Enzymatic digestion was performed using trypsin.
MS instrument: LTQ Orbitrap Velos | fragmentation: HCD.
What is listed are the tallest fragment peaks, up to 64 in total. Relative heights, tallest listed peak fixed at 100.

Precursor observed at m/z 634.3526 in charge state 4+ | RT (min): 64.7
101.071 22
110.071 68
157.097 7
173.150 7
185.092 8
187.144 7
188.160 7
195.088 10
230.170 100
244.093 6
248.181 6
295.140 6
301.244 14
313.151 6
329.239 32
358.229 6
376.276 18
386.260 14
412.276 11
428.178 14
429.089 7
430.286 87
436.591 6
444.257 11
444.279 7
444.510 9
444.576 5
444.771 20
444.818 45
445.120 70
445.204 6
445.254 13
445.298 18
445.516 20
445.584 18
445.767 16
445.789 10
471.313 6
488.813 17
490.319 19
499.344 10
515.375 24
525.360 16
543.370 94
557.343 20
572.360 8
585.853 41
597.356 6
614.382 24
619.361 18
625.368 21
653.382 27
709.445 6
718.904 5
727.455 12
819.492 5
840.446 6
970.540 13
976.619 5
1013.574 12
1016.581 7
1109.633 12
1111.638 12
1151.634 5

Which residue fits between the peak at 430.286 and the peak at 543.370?
The spacing comes out at 113.084. That corresponds to leucine or isoleucine (L/I), residue mass 113.084.

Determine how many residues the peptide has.
Number of residues: 16.

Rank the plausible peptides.
[TMT6plex]-VTIPSQDQEHGHK[TMT6plex]ENK[TMT6plex]
Match confidence: almost certain
Alternatives: none close

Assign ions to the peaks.
376.276	y1+
490.319	y2+
619.361	y3+
976.619	y4+
488.813	y4++
557.343	y5++
585.853	y6++
436.591	y7+++
718.904	y8++
840.446	y10++
329.239	b1+
430.286	b2+
543.370	b3+
727.455	b5+
970.540	b7+
412.276	b2-H2O+
525.360	b3-H2O+
709.445	b5-H2O+
301.244	a1+
515.375	a3+
157.097	int. PS-CO
185.092	int. PS
195.088	int. HG
244.093	int. QD
295.140	int. PSQ-H2O
313.151	int. PSQ
428.178	int. PSQD
101.071	Q immonium
110.071	H immonium
230.170	cleaved tag

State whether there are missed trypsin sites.
1, C-terminal to K13.

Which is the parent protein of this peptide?
Semenogelin-2 (SEMG2, Q02383), residues 450 to 465.